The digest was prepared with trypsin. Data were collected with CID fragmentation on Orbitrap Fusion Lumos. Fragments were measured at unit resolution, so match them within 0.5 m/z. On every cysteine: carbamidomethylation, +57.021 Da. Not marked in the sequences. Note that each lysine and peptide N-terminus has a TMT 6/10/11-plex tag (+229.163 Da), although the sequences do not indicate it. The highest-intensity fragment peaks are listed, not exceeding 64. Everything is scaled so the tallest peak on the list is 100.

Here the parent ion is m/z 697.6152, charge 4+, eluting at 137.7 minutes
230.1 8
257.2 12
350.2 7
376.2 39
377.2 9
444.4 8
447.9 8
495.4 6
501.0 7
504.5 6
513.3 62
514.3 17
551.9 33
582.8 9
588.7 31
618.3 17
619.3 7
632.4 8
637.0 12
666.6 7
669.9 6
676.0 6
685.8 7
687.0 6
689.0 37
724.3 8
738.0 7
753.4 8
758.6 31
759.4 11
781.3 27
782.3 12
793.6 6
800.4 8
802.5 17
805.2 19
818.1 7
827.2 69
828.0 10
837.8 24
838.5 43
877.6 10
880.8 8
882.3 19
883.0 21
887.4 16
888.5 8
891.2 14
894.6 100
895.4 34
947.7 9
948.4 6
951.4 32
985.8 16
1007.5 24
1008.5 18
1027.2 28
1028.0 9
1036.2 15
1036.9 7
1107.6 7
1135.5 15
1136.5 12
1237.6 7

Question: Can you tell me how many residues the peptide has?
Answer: Residues: 20.

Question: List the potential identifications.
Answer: DGSEYLIQHDSEAIISTWHK, secure

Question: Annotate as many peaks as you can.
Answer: 257.2 y2++, 350.2 y3++, 376.2 y1, 377.2 y1 M+1, 444.4 y5++, 447.9 b6++, 495.4 y2-H2O, 501.0 y6++, 513.3 y2, 514.3 y2 M+1, 551.9 y12+++, 618.3 b4, 619.3 b4 M+1, 632.4 y14+++, 637.0 b9++, 669.9 y15+++, 724.3 y16+++, 738.0 b11++, 758.6 y11++, 781.3 b5, 782.3 b5 M+1, 800.4 y4, 802.5 b12++, 818.1 y12-H2O++, 827.2 y12++, 837.8 b13++, 887.4 y5, 888.5 y5 M+1, 891.2 y13++, 894.6 b14++, 947.7 y14++, 951.4 b15++, 1007.5 b7, 1008.5 b7 M+1, 1036.2 b17-H2O++, 1107.6 a8, 1135.5 b8, 1136.5 b8 M+1

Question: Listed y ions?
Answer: y1, y2, y3, y4, y5, y6, y11, y12, y13, y14, y15 and y16.